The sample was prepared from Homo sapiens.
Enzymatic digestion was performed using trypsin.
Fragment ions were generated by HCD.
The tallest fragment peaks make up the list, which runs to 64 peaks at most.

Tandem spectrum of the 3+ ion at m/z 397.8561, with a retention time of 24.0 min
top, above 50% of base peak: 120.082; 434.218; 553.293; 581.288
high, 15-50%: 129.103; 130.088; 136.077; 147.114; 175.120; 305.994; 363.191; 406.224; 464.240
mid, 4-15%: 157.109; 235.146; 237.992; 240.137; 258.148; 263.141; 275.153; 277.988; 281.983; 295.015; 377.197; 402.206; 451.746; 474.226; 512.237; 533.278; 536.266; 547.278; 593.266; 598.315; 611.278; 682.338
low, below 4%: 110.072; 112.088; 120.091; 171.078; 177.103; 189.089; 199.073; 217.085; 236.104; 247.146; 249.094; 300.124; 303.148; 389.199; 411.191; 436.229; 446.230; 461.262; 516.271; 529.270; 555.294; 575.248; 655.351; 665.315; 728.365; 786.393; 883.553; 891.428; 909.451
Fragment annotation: imm(R-NH3) 112.088 | imm(F) 120.082 | y1-H2O 129.103 | y1-NH3 130.088 | imm(Y) 136.077 | y1 147.114 | int. TS-H2O 171.078 | int. TS 189.089 | int. SE-H2O 199.073 | int. SE 217.085 | int. M[Oxidation]T 249.094 | y2-H2O 258.148 | b2-NH3 303.148 | y3 363.191 | b3 377.197 | a4 406.224 | b4 434.218 | y4-H2O 446.230 | y4 464.240 | y5-CH4SO 547.278 | a5 553.293 | b5 581.288 | y5-H2O 593.266 | y5 611.278
Rank 1: RYGGFM[Oxidation]TSEK (99%)
Modifications: oxidation on M6
Formula: C51H78N14O17S
Theoretical neutral mass: 1190.5390 Da
Mass error: +6.3 ppm
Explained intensity: 69%
Bonds covered: 6 of 9
Species: Homo sapiens
Residues the ladder does not order: R1-G3, S8-E9